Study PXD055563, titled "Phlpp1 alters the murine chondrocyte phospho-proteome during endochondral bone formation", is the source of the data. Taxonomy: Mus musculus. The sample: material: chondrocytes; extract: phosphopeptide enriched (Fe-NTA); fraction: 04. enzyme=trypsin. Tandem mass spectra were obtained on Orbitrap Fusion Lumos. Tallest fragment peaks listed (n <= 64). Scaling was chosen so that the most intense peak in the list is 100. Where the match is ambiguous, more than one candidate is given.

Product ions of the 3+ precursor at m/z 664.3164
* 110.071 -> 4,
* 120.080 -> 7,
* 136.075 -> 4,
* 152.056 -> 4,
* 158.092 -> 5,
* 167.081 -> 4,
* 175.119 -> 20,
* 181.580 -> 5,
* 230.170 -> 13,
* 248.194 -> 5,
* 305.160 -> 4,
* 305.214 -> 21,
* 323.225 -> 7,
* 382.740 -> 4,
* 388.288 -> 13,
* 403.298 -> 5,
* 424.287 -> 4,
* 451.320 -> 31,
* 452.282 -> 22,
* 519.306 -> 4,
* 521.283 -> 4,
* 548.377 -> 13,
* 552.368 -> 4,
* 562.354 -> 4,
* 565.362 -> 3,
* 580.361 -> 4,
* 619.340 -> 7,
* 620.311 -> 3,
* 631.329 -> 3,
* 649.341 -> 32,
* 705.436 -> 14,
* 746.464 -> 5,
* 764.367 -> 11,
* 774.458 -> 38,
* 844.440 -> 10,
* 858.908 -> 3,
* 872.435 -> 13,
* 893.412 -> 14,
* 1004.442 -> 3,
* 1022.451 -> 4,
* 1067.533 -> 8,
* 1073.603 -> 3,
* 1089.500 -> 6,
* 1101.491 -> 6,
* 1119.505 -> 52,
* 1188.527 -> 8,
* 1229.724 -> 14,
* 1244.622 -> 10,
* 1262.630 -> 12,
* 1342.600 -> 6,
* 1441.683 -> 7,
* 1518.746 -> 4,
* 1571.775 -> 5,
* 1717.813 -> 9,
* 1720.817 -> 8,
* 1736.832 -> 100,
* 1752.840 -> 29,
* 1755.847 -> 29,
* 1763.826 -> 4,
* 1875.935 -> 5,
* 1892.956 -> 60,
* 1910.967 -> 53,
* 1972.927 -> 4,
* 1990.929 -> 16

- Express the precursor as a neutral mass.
  1989.927 Da, i.e. (m/z − 1.00728) × 3.

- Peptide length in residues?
  Peptide length = 13 residues.

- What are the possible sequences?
    [TMTpro]-FPRS[Phospho]PEEDQQAFR (confidence 0.99)

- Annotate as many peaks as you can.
  imm. F 120.080, y1-17 158.092, y1 175.119, y2-17 305.160, whole tag 305.214, a1 424.287, b1 452.282, y4 521.283, y5 649.341, b3 705.436, y6 764.367, b4-98 774.458, a4 844.440, b4 872.435, y7 893.412, y8-18 1004.442, y8 1022.451, y9-18 1101.491, y9 1119.505, y10-98 1188.527, b8-98 1244.622, b8 1342.600, y12-98 1441.683, b11-98 1571.775, precursor 1990.929